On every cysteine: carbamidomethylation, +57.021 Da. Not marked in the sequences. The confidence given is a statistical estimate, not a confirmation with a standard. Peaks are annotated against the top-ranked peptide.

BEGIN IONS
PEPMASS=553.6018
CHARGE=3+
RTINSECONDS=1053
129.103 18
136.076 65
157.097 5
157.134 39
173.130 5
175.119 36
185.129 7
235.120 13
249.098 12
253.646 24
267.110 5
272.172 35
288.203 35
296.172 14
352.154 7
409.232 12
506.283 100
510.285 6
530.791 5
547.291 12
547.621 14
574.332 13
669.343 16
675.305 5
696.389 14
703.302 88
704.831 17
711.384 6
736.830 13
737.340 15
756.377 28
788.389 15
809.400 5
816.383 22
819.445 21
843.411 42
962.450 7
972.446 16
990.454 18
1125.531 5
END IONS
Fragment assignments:
136.08 Imm-Y
175.12 y1
235.12 int PH
253.65 y4²⁺
272.17 y2
352.15 b7²⁺
409.23 y3
506.28 y4
669.34 y5
675.31 a7
703.30 b7
756.38 y6
788.39 a8
816.38 b8
843.41 y7
962.45 a10
972.45 b10-H2O
990.45 b10
Candidate peptides:
1. RESESGGLSSYPHPR (almost certain)
Molecular formula: C69H107N23O25 | Cleavages seen: 8 of 14 | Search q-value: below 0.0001 | Protein match: Pyruvate dehydrogenase E1 component (aceE, Q0RFQ0) | Precursor neutral mass: 1657.784 Da

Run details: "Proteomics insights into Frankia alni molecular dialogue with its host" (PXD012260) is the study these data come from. Sample: Frankia alni ACN14a. The sample: strain: ACN14a. The protein sample was treated with trypsin for digestion. Instrument for these spectra: Q Exactive.